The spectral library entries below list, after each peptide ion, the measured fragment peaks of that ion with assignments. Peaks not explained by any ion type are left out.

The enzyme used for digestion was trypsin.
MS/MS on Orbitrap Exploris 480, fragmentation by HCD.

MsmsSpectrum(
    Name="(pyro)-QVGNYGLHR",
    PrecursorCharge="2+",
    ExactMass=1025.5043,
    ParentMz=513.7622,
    MZ=[110.072,136.076,172.073,175.120,183.115,211.109,312.181,323.180,354.181,380.201,382.175,408.711,425.267,482.287,504.762,505.252,545.242,602.257,645.354,799.388,816.415],
    height=[73,11,16,61,27,10,32,10,20,11,19,13,19,100,32,59,25,16,43,16,59],
    ion=["H immonium","Y immonium","internal-GN","y1","a2","b2","y2","y5++","a4","y6++","b4","y7++","y3","y4","prec-H2O++","prec-NH3++","b5","b6","y5","y7-NH3","y7"]
)
Confidence: 0.99

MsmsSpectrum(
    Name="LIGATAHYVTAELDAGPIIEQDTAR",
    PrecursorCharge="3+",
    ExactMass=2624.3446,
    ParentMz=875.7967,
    MZ=[102.056,110.072,127.087,136.077,155.082,173.093,175.121,183.150,199.182,201.088,211.146,227.177,268.167,284.199,347.206,462.235,521.783,540.797,550.298,590.294,614.325,664.380,701.332,719.337,728.381,783.400,827.457,832.420,926.521,945.508,1027.558,1042.562,1080.587,1098.601,1099.582,1170.621,1227.641,1285.654,1340.740,1455.760,1526.790,1583.831],
    height=[7,8,7,8,10,7,9,25,30,6,17,13,7,5,14,10,80,6,19,25,18,8,11,76,17,11,11,83,27,22,12,100,7,17,85,20,31,23,10,13,11,22],
    ion=["E immonium","H immonium","internal-GP-CO","Y immonium","internal-GP","internal-AT","y1","internal-PI-CO","a2","internal-AE","internal-PI","b2","internal-GPI","b3","y3","y4","y9++","b11-H2O++","y10++","y5","b12++","b7","y6-H2O","y6","b14++","b16-H2O++","b8","y7","b9","y8","b10","y9","b11-H2O","b11","y10","y11","b12","y12","b13","b14","b15","b16"]
)
Confidence: 0.99

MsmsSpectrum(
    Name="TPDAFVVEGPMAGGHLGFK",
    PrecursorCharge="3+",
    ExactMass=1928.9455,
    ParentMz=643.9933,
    MZ=[102.055,104.054,110.073,120.081,129.103,130.088,147.114,155.083,171.115,187.073,191.120,199.110,201.126,213.089,219.114,229.121,284.128,314.140,351.208,385.180,431.199,433.214,459.238,464.293,507.763,532.243,536.279,613.301,631.312,650.342,658.377,715.391,730.384,786.429,898.446,916.443,917.465,1014.521,1071.548,1200.609],
    height=[34,11,15,51,88,12,18,16,17,12,16,11,15,11,19,11,15,13,16,14,13,11,11,16,37,22,28,15,59,12,12,80,23,100,15,42,62,21,34,14],
    ion=["E immonium","M immonium","H immonium","F immonium","y1-H2O","y1-NH3","y1","internal-GP","a2","internal-DA","internal-AF-CO","b2","internal-VE-CO","internal-PD","internal-AF","internal-VE","internal-PDA","b3","y3","b4","internal-PDAF","internal-DAFV","y9++","y4","y10++","b5","y11++","b6-H2O","b6","y13++","y6","y7","b7","y8","b9-H2O","b9","y9","y10","y11","y12"]
)
Confidence: 0.98